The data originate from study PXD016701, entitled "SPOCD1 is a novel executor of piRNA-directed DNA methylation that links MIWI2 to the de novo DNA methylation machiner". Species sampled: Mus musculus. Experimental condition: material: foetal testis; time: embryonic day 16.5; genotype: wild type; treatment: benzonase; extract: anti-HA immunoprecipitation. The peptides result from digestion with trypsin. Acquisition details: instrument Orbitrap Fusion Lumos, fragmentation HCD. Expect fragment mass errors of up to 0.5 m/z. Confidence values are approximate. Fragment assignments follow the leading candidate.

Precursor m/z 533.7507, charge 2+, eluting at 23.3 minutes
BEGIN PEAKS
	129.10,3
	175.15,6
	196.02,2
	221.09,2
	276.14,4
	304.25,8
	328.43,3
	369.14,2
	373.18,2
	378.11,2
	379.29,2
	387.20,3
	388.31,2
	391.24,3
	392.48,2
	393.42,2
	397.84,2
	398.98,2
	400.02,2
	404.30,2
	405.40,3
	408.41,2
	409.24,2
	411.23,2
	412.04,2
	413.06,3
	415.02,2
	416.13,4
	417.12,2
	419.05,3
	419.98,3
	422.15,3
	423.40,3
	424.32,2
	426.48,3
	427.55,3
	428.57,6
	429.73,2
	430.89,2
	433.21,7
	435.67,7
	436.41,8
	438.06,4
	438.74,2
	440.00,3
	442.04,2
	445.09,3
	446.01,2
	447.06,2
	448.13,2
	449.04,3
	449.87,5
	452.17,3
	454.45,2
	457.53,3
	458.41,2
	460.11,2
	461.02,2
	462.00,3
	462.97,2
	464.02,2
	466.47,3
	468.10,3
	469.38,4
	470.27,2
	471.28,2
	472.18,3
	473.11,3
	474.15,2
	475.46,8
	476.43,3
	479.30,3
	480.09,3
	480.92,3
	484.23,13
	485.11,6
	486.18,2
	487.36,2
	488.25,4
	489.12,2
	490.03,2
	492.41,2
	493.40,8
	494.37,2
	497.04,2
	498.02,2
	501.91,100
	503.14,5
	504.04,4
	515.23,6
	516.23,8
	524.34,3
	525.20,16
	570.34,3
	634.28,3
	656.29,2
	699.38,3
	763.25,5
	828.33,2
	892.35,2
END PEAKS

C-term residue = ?
The residue is arginine (R).

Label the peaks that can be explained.
129.10 (a1); 175.15 (y1); 276.14 (a2); 304.25 (y2 or b2); 391.24 (b3); 433.21 (y3); 634.28 (b5)

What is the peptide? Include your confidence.
RM[Oxidation]SKDEER
Confidence: probable
Also possible: none close

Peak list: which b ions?
b3 and b5.